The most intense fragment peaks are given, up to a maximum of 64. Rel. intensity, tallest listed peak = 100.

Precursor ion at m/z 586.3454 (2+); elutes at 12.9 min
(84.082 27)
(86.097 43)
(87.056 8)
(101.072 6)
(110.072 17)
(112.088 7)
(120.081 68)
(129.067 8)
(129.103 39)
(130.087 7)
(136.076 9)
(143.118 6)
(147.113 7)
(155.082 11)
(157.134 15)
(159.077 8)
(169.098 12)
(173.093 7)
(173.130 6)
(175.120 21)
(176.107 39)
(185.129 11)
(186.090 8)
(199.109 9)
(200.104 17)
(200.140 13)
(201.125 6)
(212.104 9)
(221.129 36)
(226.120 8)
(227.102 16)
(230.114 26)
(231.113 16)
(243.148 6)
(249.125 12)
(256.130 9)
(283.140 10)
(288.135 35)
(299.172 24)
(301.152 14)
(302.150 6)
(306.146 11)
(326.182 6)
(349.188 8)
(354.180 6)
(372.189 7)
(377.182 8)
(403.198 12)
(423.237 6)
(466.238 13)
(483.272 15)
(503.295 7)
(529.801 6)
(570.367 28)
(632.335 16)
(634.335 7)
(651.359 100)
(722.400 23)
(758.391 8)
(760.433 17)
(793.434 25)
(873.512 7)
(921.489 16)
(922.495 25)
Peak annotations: y1 +R = 175.120 | y4 +QLS = 503.295 | y5 +E = 632.335 | y6 +K = 760.433 | y7 +I = 873.512 | y9^2 +AN = 529.801 | b2 +IA = 185.129 | b3 +N = 299.172 | a2 = 157.134 | imm K-NH3 = 84.082 | imm L/I = 86.097 | imm N = 87.056 | imm Q = 101.072 | imm R-NH3 = 112.088
Likeliest peptide: IANIKEQLSR
Reliability: strong
Calculated mass: 1170.6721 Da
Mass error: +3.6 ppm
Share of listed intensity explained: 21%
Species: Nitrospira moscoviensis
Termini: one end was not made by the enzyme
Order not shown by the fragments: Q7-S9

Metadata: The biological material was derived from Nitrospira moscoviensis. Conditions of this sample: strain: M-1; genome: NZ_CP011801.1; material: cells; medium: NOB mineral salts medium with nitrite; setting: membrane bioreactor, steady state; extract: membrane protein fraction (DDM solubilised). Protease used: trypsin. Measurements were performed with Q Exactive as the instrument.